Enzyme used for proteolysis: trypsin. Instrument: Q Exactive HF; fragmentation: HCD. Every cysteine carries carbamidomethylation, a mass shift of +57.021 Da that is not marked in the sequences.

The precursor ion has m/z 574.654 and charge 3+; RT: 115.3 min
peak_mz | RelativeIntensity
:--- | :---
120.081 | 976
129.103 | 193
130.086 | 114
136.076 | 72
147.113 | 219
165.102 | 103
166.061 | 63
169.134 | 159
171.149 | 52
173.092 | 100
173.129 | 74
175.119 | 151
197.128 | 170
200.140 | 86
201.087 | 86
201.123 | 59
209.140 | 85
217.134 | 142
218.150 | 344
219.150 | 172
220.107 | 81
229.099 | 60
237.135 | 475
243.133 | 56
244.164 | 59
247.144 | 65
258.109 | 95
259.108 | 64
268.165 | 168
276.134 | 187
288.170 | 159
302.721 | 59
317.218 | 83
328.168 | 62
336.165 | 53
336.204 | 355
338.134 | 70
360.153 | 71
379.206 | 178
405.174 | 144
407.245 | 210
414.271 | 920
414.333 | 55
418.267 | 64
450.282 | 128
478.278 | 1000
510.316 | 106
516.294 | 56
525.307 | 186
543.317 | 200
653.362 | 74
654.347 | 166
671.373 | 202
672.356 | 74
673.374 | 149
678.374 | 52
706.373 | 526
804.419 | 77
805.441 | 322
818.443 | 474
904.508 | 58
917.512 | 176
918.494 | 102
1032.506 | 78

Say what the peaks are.
147.11 y1 +K, 218.15 y2 +A, 317.22 y3 +V, 414.27 y4 +P, 543.32 y5 +E, 671.37 y6 +Q, 818.44 y7 +F, 917.51 y8 +V, 237.14 b2 +VH, 336.20 b3 +V, 407.25 b4 +A, 478.28 b5 +A, 288.17 b6++ +P, 706.37 b7 +M, 805.44 b8 +V, 904.51 b9 +V, 129.10 y1-H2O, 130.09 y1-NH3, 200.14 y2-H2O, 201.12 y2-NH3, 525.31 y5-H2O, 653.36 y6-H2O, 654.35 y6-NH3, 209.14 a2, 450.28 a5, 678.37 a7, 169.13 int(PV-CO), 197.13 int(PV), 219.15 int(VF-CO), 229.10 int(PM), 247.14 int(VF), 258.11 int(QE), 268.17 int(PVA), 276.13 int(FQ), 328.17 int(PMV), 405.17 int(FQE), 120.08 immonium F

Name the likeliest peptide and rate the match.
VHVAAPMVVFQEPVAK - very strong

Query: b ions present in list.
b2, b3, b4, b5, b6, b7, b8 and b9.

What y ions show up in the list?
y1, y2, y3, y4, y5, y6, y7 and y8.